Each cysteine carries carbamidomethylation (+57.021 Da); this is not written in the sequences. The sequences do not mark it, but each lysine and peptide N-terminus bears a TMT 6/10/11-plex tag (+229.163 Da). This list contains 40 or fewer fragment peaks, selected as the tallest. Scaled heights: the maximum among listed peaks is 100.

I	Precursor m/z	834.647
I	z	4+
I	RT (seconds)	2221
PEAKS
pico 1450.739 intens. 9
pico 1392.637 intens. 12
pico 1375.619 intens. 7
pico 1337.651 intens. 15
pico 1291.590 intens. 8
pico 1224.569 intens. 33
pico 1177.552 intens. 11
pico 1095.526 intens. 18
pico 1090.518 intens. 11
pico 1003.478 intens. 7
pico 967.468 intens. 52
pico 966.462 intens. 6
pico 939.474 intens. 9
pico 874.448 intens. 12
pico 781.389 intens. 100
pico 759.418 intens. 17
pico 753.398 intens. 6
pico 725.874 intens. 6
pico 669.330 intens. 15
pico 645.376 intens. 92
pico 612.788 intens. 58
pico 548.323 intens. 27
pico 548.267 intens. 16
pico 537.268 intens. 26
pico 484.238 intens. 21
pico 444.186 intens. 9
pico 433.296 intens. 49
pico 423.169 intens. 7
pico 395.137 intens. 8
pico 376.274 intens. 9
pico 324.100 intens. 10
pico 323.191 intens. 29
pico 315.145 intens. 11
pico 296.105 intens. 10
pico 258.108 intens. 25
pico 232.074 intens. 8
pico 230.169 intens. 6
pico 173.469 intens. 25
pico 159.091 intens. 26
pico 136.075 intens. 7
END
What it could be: {"CFPFWQELLACYVTNSSEDNPDGK": "confident"}
Mods: only the fixed ones
Monoisotopic mass: 3334.5680 Da
Explained intensity: 83%
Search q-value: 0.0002
Protein: NADH dehydrogenase [ubiquinone] iron-sulfur protein 5 (CTHT_0065020, G0SG48)
Location: 14-37
Protein's organism: Chaetomium thermophilum
Order taken from the database: C1-F2, P3-F4, A10-V13
Ions assigned: 136.075 is imm(Y), 159.091 is imm(W), 230.169 is tag ion, 232.074 is internal AC, 258.108 is internal QE, 296.105 is internal CY-CO, 315.145 is internal WQ, 323.191 is y4++, 324.100 is internal CY, 376.274 is y1, 395.137 is internal ACY, 423.169 is internal CYV, 433.296 is y2, 444.186 is internal WQE, 537.268 is b2, 548.323 is y3, 645.376 is y4, 753.398 is a4, 759.418 is y5, 781.389 is b4, 874.448 is y6, 939.474 is a5, 967.468 is b5, 1003.478 is y7, 1090.518 is y8, 1095.526 is b6, 1177.552 is y9, 1224.569 is b7, 1291.590 is y10, 1337.651 is b8, 1375.619 is y11-NH3, 1392.637 is y11, 1450.739 is b9

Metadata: Species: Thermochaetoides thermophila. Digestion protease: trypsin. The spectra come from Q Exactive Plus, and fragmentation was by HCD.